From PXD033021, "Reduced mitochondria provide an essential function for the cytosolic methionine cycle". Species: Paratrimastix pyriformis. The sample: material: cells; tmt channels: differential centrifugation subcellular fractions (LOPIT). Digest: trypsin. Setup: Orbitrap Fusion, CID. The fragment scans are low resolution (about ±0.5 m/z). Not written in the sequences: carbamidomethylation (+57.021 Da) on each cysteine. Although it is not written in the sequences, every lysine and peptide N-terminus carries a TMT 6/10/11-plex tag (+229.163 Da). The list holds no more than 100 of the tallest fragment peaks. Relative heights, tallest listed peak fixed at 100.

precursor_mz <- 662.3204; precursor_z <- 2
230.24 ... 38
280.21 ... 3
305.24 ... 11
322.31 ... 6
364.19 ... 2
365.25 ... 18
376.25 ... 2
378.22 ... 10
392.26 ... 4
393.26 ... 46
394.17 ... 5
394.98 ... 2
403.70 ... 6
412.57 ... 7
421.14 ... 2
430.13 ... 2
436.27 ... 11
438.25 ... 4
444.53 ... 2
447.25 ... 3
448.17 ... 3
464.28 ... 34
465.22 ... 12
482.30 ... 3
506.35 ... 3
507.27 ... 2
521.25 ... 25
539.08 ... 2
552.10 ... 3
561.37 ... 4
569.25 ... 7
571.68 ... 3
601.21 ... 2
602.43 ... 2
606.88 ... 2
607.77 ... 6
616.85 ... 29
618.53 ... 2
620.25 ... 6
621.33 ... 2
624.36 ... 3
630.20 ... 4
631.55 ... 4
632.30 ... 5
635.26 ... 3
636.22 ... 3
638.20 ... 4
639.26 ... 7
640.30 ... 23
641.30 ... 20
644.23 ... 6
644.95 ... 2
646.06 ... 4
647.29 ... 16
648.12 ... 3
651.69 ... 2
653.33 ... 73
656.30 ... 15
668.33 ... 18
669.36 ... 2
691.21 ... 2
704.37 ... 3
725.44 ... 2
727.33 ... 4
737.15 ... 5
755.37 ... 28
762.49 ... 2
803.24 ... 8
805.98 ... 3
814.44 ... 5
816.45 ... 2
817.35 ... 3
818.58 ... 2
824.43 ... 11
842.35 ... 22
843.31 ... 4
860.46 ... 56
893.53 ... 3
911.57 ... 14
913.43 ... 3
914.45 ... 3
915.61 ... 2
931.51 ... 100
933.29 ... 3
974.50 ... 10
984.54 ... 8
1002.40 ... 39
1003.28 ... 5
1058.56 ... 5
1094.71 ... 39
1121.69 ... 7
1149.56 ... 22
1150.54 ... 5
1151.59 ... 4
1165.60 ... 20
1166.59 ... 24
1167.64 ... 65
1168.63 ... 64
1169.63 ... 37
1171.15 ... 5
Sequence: YAGFSSCFR
Certainty: 99%
Elemental formula: C57[13C]4H87N14[15N]O16S | Error: -1.4 ppm | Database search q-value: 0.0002 | Protein: serine--tRNA ligase (PAPYR_8621, A0ABQ8UAB9) | Order not shown by the fragments: none
Annotation: 305.24 y2-NH3, 322.31 y2, 365.25 a1, 393.26 b1, 394.17 b1 isotope, 436.27 a2, 464.28 b2, 482.30 y3, 521.25 b3, 569.25 y4, 639.26 y5-NH3, 653.33 parent-H2O++, 656.30 y5, 668.33 b4, 669.36 b4 isotope, 755.37 b5, 814.44 a6, 824.43 b6-H2O, 842.35 b6 or y7-H2O, 860.46 y7, 913.43 y8-H2O, 931.51 y8, 974.50 a7, 984.54 b7-H2O, 1002.40 b7, 1003.28 b7 isotope, 1149.56 b8, 1150.54 b8 isotope